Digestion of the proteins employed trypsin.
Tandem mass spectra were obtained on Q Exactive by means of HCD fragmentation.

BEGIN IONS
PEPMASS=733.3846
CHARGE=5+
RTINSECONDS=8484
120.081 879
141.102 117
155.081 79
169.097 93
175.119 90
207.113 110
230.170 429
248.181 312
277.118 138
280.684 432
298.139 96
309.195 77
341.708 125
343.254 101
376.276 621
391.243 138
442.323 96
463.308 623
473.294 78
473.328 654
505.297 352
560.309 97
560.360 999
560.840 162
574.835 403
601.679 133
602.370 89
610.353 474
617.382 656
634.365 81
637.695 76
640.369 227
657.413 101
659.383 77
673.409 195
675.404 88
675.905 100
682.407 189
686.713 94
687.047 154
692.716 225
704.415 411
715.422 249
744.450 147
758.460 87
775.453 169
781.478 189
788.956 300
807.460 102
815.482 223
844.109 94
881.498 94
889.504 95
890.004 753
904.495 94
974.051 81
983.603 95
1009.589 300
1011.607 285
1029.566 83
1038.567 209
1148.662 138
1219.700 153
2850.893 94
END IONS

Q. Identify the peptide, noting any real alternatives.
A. [TMT6plex]-LVSQTGPVHAPIFTM[Oxidation]SVEVDGNSFEASGPSK[TMT6plex] (confidence 99%)

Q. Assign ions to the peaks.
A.
mz,ion
376.276,y1
463.308,y2
560.360,y3
280.684,y3 2+
617.382,y4
309.195,y4 2+
704.415,y5
775.453,y6
904.495,y7
343.254,b1
442.323,b2
657.413,b4
758.460,b5
815.482,b6
1011.607,b8
1148.662,b9
574.835,b9 2+
1219.700,b10
610.353,b10 2+
715.422,b12 2+
788.956,b13 2+
983.603,a8
141.102,internal-AP-CO
155.081,internal-GP
169.097,internal-AP
277.118,internal-FE
120.081,imm F
230.170,intact tag

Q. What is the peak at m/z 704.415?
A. m/z 704.415 is labelled y5, which refers to the last 5 residues (SGPSK), charge 1+.

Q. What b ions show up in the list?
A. b1, b2, b4, b5, b6, b8, b9, b10, b12 and b13.